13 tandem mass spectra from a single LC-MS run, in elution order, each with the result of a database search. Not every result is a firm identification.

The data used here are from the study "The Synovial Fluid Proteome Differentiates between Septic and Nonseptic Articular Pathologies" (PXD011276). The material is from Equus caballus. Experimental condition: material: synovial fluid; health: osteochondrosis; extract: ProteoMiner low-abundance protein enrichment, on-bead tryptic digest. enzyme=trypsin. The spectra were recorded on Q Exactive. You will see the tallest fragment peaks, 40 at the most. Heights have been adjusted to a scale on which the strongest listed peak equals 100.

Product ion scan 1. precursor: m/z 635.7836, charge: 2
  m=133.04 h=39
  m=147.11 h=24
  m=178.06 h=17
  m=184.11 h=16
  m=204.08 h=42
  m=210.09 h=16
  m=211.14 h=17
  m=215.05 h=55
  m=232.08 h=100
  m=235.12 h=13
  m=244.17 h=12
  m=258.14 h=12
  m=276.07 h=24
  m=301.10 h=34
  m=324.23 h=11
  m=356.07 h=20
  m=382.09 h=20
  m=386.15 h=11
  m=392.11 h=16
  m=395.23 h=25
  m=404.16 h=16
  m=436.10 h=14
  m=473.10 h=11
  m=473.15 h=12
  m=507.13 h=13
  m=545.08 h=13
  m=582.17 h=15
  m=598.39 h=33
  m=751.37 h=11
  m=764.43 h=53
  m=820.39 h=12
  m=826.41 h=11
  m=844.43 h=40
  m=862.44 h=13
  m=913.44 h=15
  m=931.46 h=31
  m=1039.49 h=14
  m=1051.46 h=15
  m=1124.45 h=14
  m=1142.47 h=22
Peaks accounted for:
133.04  imm. C(cam)
147.11  y1
204.08  a2
232.08  b2
258.14  y2-NH3
324.23  internal PLL
392.11  b3
545.08  b4
598.39  y5
862.44  y7-NH3
1039.49  y8
1124.45  b9
Call: AC(cam)C(cam)DKPLLQK, carrying a calcium ion in place of two protons (+37.947 Da) at an undetermined site
ID confidence: fairly high, 90%
Other possibilities: none in contention
Source protein: Albumin (ALB, P35747)

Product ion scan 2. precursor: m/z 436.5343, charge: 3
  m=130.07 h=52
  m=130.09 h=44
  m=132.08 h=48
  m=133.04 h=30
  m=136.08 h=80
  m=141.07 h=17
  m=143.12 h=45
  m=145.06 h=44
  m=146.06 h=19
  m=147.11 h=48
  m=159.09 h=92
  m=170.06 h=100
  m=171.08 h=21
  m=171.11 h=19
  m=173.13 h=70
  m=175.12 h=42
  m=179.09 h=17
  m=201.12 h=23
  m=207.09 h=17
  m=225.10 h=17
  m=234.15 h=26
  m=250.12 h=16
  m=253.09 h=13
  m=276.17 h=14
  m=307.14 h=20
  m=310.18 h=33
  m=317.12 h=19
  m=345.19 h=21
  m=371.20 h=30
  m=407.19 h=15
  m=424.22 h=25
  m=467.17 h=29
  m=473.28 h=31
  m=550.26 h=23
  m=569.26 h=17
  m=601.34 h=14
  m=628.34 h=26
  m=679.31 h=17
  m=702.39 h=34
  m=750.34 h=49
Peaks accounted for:
130.09  y1-NH3
136.08  imm. Y
145.06  a2
147.11  y1
234.15  y2
550.26  y4
679.31  y5
750.34  y6
Call: DGGGASLAEYH(ox)SK
ID confidence: very low, 25%
Other possibilities: none in contention

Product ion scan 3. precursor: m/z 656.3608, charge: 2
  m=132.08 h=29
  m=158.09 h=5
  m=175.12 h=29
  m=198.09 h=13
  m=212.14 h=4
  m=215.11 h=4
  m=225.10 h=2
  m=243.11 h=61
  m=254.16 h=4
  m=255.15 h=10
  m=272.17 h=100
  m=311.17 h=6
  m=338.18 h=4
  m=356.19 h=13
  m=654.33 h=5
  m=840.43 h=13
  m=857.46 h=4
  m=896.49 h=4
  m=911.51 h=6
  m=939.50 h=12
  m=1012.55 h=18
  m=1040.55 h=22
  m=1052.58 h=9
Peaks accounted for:
158.09  y1-NH3
175.12  y1
215.11  a2
225.10  b2-H2O
243.11  b2
254.16  y2-H2O
255.15  y2-NH3
272.17  y2
338.18  b3-H2O
356.19  b3
654.33  y5-NH3
840.43  y7-NH3
857.46  y7
911.51  b8
939.50  y8-NH3
1012.55  a9
1040.55  b9
1052.58  y9-NH3
Call: (cam)-GQIVSVNREPR
ID confidence: medium, 75%
Other possibilities: none in contention

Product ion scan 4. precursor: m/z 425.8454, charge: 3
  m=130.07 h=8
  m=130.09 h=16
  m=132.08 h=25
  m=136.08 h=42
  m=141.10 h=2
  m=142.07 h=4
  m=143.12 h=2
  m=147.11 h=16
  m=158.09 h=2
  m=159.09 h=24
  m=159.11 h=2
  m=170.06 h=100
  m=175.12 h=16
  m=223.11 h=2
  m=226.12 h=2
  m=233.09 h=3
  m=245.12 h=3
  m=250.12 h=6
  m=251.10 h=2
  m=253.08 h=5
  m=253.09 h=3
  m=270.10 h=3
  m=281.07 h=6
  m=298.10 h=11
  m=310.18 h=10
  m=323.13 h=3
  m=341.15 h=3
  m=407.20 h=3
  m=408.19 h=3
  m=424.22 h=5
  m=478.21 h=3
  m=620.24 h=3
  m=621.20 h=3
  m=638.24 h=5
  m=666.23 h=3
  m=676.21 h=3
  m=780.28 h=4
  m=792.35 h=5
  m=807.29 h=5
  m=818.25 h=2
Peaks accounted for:
130.09  y1-NH3
136.08  imm. Y
147.11  y1
159.09  imm. W
310.18  y2
407.20  y3-NH3
424.22  y3
792.35  y7
Call: WC(cam)HDN(-nh3)GVNYK
ID confidence: very low, 35%
Other possibilities: none in contention

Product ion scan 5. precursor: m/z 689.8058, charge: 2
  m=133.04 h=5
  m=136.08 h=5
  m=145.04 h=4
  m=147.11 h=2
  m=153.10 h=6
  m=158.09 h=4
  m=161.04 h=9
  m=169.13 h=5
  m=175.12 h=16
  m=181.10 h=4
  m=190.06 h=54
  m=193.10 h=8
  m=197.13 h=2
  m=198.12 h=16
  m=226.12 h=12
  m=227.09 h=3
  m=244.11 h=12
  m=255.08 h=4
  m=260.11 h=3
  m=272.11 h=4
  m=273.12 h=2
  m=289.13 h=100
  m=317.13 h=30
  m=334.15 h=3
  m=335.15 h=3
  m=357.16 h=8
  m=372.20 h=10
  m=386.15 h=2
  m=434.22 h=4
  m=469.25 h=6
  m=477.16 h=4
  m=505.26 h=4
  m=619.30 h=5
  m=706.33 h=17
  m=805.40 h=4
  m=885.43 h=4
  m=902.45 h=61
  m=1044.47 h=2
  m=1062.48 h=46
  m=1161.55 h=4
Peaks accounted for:
133.04  imm. C(cam)
158.09  y1-NH3
169.13  internal PV-CO
175.12  y1
190.06  a1
197.13  internal PV
260.11  internal VC(cam)
273.12  internal SNA
289.13  a2
317.13  b2
335.15  y2
357.16  internal VC(cam)P
434.22  y3
477.16  b3
505.26  y4
619.30  y5
706.33  y6
805.40  y7
885.43  y8-NH3
902.45  y8
1062.48  y9
1161.55  y10
Call: (cam)-C(cam)VC(cam)PVSNAVC(cam)R
ID confidence: medium, 70%
Other possibilities: none in contention

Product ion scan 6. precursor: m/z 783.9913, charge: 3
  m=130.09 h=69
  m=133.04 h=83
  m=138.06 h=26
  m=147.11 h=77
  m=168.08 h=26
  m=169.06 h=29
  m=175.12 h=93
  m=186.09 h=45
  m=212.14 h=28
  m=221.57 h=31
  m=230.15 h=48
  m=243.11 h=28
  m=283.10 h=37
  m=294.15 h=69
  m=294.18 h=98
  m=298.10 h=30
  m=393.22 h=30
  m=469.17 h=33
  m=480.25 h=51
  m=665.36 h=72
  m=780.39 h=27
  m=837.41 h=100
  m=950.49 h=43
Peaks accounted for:
130.09  y1-NH3
133.04  imm. C(cam)
147.11  y1
168.08  b2-H2O
169.06  b2-NH3
186.09  b2
294.18  y2
298.10  b3-NH3
469.17  b5-NH3
480.25  y4
665.36  y6
780.39  y7
837.41  y8
950.49  y9
Call: QGENGQM(ox)MSC(cam)TC(cam)LGN(deam)GKGEFK
ID confidence: low, 45%
Other possibilities: QGENGQMM(ox)SC(cam)TC(cam)LGN(deam)GKGEFK (low, 45%)
Source protein: Fibronectin (FN1, Q28377)

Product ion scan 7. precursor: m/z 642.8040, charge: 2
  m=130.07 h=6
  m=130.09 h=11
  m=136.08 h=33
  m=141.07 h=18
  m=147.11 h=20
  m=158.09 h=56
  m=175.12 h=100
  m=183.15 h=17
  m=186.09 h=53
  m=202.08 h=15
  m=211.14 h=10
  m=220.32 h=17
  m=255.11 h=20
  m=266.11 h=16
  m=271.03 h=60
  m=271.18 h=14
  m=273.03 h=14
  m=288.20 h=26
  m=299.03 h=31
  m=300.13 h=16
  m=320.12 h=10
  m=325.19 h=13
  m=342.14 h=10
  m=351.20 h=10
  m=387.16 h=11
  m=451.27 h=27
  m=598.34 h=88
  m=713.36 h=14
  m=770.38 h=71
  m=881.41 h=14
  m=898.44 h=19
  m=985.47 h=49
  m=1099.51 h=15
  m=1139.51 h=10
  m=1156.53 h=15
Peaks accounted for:
136.08  imm. Y
158.09  a2
175.12  y1
186.09  b2
202.08  internal NS
271.18  y2-NH3
288.20  y2
300.13  b3
320.12  internal GDF
387.16  b4
451.27  y3
598.34  y4
713.36  y5
770.38  y6
881.41  y7-NH3
898.44  y7
985.47  y8
1099.51  y9
1139.51  y10-NH3
1156.53  y10
Call: (cam)-AGNSQGDFYIR
ID confidence: fairly high, 90%
Other possibilities: none in contention
Formula: C55H81N17O19 | Source protein: EGF-containing fibulin-like extracellular matrix protein 2 (EFEMP2, A0A5F5PL54) | Order not fixed by the main ion series: none

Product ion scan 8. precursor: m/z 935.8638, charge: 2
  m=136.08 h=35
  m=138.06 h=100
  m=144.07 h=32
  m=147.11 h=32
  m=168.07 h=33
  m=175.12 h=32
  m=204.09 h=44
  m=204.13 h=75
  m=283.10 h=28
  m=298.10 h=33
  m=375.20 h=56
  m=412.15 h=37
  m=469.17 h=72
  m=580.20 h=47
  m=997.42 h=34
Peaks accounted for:
147.11  y1
204.13  y2
283.10  internal NGQ(-nh3)
298.10  b3-NH3
375.20  y4
412.15  b4-NH3
469.17  b5-NH3
580.20  b6-NH3
Call: QGENGQ(-nh3)M(ox)MSC(cam)TC(cam)LGNGK
ID confidence: very low, 30%
Other possibilities: none in contention

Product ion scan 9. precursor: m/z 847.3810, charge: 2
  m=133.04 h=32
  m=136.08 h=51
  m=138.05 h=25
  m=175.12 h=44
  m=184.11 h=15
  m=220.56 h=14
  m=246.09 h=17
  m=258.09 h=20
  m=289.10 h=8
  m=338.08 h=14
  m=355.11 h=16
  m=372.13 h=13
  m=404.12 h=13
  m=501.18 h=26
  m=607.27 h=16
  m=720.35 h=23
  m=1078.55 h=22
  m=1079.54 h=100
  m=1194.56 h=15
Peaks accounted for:
133.04  imm. C(cam)
136.08  imm. Y
175.12  y1
184.11  a2
258.09  internal PC(cam)
289.10  internal C(cam)Q
355.11  b3-NH3
372.13  b3
404.12  internal C(cam)QD
501.18  internal PC(cam)QD
607.27  y5
720.35  y6
1079.54  y9
1194.56  y10
Call: NPC(cam)QDPYVLTSEN(deam)R
ID confidence: fairly high, 90%
Other possibilities: none in contention
Formula: C70H108N20O27S | Source protein: EGF-containing fibulin-like extracellular matrix protein 1 (EFEMP1, F6PVG3) | Order not fixed by the main ion series: N1-C3, P6-V8, T10-N13

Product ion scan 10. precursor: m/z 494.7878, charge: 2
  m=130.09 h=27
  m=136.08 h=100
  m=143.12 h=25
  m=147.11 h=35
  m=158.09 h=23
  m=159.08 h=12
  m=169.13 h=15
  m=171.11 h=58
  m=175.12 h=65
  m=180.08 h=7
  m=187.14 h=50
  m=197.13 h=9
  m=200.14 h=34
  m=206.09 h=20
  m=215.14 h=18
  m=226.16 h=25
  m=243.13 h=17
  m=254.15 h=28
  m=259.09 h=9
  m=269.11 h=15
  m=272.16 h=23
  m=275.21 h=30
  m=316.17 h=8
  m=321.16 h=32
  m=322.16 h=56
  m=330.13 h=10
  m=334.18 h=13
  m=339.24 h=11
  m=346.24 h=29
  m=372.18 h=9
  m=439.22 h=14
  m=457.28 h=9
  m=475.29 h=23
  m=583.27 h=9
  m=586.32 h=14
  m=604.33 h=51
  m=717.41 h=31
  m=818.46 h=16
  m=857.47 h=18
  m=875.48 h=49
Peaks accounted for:
130.09  y1-NH3
143.12  a2
147.11  y1
159.08  internal GT
171.11  b2
187.14  internal TL-CO
197.13  internal TL-H2O
200.14  internal AK
215.14  internal TL
243.13  internal LE
254.15  b3-H2O
259.09  internal EE
272.16  b3
275.21  y2
330.13  internal EEA
346.24  y3
372.18  internal LEE
457.28  y4-H2O
475.29  y4
586.32  y5-H2O
604.33  y5
717.41  y6
818.46  y7
857.47  y8-H2O
875.48  y8
Call: LGTLEEAKK
ID confidence: high, 99%
Other possibilities: none in contention
Formula: C43H77N11O15 | Source protein: Clusterin (CLU, Q29482) | Termini: one end was not made by the enzyme | Order not fixed by the main ion series: none

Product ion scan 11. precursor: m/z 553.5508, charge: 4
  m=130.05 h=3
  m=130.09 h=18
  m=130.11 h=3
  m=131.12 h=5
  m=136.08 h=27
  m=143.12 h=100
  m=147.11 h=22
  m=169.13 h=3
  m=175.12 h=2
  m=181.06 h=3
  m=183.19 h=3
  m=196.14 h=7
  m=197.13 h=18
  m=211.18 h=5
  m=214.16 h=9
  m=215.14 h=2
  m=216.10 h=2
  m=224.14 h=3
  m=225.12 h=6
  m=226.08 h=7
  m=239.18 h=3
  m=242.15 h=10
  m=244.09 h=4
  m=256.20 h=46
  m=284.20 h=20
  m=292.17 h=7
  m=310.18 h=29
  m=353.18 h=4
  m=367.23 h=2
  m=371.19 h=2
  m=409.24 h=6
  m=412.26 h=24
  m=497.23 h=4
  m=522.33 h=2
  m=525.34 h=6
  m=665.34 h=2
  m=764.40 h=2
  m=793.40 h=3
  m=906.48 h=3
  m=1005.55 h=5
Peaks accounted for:
130.09  y1-NH3
136.08  imm. Y
143.12  a1
147.11  y1
214.16  internal LQ-CO
216.10  internal EN-CO
226.08  internal EN-H2O
242.15  internal LQ
244.09  internal EN
256.20  a2
284.20  b2
292.17  y2-H2O
310.18  y2
353.18  internal QIE-H2O
371.19  internal QIE
409.24  y3
412.26  b3
522.33  y4
525.34  b4
Call: (cam)-ILQIENEGAIHREEIVYK
ID confidence: low, 40%
Other possibilities: none in contention

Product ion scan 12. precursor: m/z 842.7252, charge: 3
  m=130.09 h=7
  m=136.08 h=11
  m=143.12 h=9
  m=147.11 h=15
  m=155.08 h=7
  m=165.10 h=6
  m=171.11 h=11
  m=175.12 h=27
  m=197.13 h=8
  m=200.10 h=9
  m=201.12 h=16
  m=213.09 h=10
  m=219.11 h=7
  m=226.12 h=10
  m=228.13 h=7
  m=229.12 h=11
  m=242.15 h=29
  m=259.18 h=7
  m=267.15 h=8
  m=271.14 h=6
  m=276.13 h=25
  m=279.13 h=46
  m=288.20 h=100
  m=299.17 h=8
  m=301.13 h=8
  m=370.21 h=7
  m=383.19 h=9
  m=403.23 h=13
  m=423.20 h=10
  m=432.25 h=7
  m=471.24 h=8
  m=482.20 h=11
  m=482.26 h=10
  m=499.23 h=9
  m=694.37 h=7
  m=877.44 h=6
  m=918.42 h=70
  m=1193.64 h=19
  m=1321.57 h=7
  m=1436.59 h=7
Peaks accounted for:
143.12  internal GL-CO
171.11  internal GL
175.12  y1
200.10  internal QA
201.12  internal DI-CO
219.11  internal AF
228.13  internal QV
229.12  internal DI
242.15  b3
276.13  internal FQ
288.20  y2
299.17  internal GLQ
370.21  b4
403.23  y3
423.20  internal FFQ
918.42  y8
1321.57  y11
1436.59  y12
Call: AGLQAFFQVQDC(cam)N(deam)KPSSEDDIR
ID confidence: fairly high, 85%
Other possibilities: none in contention
Formula: C107H164N30O39S | Source protein: Ceruloplasmin (CP, F6PQ46) | Order not fixed by the main ion series: A1-L3, A5-Q10, C12-K14, P15-D19

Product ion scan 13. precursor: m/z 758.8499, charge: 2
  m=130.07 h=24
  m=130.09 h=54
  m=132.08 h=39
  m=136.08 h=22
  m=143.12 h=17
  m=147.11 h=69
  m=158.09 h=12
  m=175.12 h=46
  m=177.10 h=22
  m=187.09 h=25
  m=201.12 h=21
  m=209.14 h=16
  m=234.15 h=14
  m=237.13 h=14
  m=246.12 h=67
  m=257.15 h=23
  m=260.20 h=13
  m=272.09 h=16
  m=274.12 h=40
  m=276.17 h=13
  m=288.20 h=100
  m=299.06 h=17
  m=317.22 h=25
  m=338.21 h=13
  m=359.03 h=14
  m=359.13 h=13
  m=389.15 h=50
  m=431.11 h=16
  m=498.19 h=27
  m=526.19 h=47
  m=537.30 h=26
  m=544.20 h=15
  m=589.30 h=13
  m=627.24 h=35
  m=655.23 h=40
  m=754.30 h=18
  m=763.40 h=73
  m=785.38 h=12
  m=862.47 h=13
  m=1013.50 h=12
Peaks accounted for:
130.09  y1-NH3
136.08  imm. Y
147.11  y1
246.12  a2
260.20  y2
274.12  b2
317.22  y3
498.19  a4
526.19  b4
537.30  y5
627.24  a5
655.23  b5
754.30  b6
763.40  y7
862.47  y8
Call: SWDIEVPEGYGIK with an aluminium ion in place of three protons (+23.958 Da) (unlocalised)
ID confidence: fairly high, 90%
Other possibilities: none in contention
Source protein: Complement C1s subcomponent (C1S, A0A9L0SXE9)